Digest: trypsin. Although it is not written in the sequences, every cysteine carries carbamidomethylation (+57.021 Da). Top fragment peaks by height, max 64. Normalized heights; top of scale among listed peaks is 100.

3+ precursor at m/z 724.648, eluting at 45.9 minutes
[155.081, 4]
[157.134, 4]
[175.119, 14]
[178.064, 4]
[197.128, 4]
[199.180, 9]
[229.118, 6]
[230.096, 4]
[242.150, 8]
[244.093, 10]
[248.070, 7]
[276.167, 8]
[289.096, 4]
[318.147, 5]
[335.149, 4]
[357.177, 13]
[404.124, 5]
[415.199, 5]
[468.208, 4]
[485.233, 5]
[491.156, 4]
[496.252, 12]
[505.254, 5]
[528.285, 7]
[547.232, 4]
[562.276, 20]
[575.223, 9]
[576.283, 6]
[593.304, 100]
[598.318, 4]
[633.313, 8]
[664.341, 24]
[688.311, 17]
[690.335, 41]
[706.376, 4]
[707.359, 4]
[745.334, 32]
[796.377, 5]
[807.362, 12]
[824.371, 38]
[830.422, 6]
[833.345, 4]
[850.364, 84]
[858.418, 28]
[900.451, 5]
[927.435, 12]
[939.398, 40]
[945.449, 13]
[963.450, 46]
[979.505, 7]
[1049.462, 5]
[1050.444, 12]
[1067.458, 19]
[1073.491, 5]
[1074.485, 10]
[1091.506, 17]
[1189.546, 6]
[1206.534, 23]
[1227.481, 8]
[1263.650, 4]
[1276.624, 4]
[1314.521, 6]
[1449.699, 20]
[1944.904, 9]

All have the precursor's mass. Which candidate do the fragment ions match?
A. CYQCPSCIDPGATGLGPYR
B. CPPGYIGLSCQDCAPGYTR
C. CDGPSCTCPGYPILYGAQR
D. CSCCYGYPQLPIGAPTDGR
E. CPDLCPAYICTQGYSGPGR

Selected: B, CPPGYIGLSCQDCAPGYTR. Matching b and y ions: 1 for A, 15 for B, 1 for C, 2 for D and 1 for E.

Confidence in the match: 99%
Marked peaks: 155.081: int PG, 175.119: y1, 230.096: a2, 244.093: int QD, 248.070: int SC, 276.167: y2, 289.096: int CQ, 318.147: int PGY, 404.124: int CQD, 415.199: int PPGY, 491.156: int SCQD, 496.252: y4, 528.285: int PPGYI, 547.232: a5, 575.223: b5, 576.283: y5-NH3, 593.304: y5, 664.341: y6, 688.311: b6, 745.334: b7, 824.371: y7, 830.422: a8, 858.418: b8, 927.435: b9-H2O, 939.398: y8, 945.449: b9, 1067.458: y9, 1227.481: y10, 1314.521: y11
Likely co-fragmented peptide: GALDQLCGAGGLCR (2+), giving 242.150: b3, 335.149: y2, 357.177: b4, 485.233: b5, 505.254: y4, 562.276: y5, 598.318: b6, 633.313: y6, 690.335: y7, 850.364: y8, 963.450: y9, 1091.506: y10, 1206.534: y11